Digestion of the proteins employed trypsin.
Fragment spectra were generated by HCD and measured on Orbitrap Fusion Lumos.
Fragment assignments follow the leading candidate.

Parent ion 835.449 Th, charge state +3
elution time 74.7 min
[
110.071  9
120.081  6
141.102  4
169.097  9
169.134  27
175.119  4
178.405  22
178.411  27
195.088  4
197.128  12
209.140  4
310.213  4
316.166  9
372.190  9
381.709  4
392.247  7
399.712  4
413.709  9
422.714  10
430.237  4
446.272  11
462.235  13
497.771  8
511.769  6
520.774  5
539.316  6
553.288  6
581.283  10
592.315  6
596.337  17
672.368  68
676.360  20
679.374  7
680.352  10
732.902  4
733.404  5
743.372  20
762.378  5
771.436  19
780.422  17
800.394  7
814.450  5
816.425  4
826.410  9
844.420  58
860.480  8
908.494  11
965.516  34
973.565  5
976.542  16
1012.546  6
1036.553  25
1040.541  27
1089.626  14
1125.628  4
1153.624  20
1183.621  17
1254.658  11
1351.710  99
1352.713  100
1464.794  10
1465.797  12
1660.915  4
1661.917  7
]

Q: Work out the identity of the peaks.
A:
* 1352.71 = y13 M+1
* 1351.71 = y13
* 672.37 = y6
* 844.42 = b5
* 965.52 = y9
* 169.13 = internal PV-CO
* 1040.54 = b7
* 1036.55 = y10
* 676.36 = y13 2+
* 1153.62 = b8
* 743.37 = b4
* 771.44 = y7
* 780.42 = b5-CH4SO
* 596.34 = b3
* 1183.62 = y11
* 976.54 = b7-CH4SO
* 1089.63 = b8-CH4SO
* 197.13 = internal PV
* 1465.80 = y14 M+1
* 1254.66 = y12
* 908.49 = y8
* 446.27 = y4
* 581.28 = internal PAFAGH
* 1464.79 = y14
* 826.41 = b5-H2O
* 110.07 = immonium H
* 169.10 = internal PA
* 316.17 = internal PAF
* 1661.92 = y16 M+1
* 679.37 = b4-CH4SO
* 392.25 = b1
* 120.08 = immonium F
* 1012.55 = a7
* 592.32 = y11 2+
* 539.32 = b2
* 733.40 = y14 2+ M+1
* 175.12 = y1
* 310.21 = internal PVL
* 816.43 = a5
* 1660.92 = y16
* 1125.63 = a8
* 732.90 = y14 2+
* 195.09 = internal GH
* 141.10 = internal PA-CO

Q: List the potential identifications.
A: [TMTpro]-SFGM[Oxidation]TPVLPAFAGHVPEAVTR
Estimated probability: 0.99
Competing matches: none

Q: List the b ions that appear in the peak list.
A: b1, b2, b3, b4, b5, b7 and b8.

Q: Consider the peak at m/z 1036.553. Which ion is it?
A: m/z 1036.553: y10, the last 10 residues (AGHVPEAVTR), charge 1+.

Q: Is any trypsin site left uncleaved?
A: No.